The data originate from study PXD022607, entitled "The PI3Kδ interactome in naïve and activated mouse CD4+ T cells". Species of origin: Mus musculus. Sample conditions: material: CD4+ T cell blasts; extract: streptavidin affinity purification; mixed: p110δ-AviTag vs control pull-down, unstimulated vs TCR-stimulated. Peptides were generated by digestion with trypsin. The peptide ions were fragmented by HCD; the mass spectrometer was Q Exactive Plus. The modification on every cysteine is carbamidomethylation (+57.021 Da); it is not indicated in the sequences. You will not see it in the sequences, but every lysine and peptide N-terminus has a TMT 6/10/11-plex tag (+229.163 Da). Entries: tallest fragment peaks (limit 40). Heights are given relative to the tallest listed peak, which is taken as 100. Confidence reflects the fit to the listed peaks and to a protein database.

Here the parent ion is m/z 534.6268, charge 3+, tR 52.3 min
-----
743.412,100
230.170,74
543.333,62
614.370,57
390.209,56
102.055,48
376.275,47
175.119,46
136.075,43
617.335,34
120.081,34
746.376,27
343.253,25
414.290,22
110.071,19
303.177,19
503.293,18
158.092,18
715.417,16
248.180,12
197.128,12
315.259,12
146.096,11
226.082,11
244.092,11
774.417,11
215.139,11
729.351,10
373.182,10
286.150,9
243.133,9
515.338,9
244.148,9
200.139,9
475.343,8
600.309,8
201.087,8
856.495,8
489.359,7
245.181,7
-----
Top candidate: IAEAEIENLSGAR, probability 99%
Modified residues: only the fixed ones | Chemical formula: C65[13C]4H117N18[15N]O24 | Calculated mass: 1600.8623 Da | Bond coverage: 11 of 12 | Species: Mus musculus | Precursor neutral mass: 1600.859 Da
Identified fragments:
-----
743.412,100 "b5"
230.170,74 "cleaved tag"
543.333,62 "b3"
614.370,57 "b4"
390.209,56 "y4"
102.055,48 "imm. E"
376.275,47 "n/a"
175.119,46 "y1"
136.075,43 "n/a"
617.335,34 "y6"
120.081,34 "n/a"
746.376,27 "y7"
343.253,25 "b1"
414.290,22 "b2"
110.071,19 "n/a"
303.177,19 "y3"
503.293,18 "y5"
158.092,18 "y1-NH3"
715.417,16 "a5"
248.180,12 "n/a"
197.128,12 "n/a"
315.259,12 "a1"
146.096,11 "n/a"
226.082,11 "int. EN-H2O"
244.092,11 "int. EN"
774.417,11 "n/a"
215.139,11 "int. EI-CO"
729.351,10 "y7-NH3"
373.182,10 "y4-NH3"
286.150,9 "y3-NH3"
243.133,9 "int. EI"
515.338,9 "a3"
244.148,9 "n/a"
200.139,9 "n/a"
475.343,8 "n/a"
600.309,8 "y6-NH3"
201.087,8 "int. AE"
856.495,8 "b6"
489.359,7 "n/a"
245.181,7 "n/a"
-----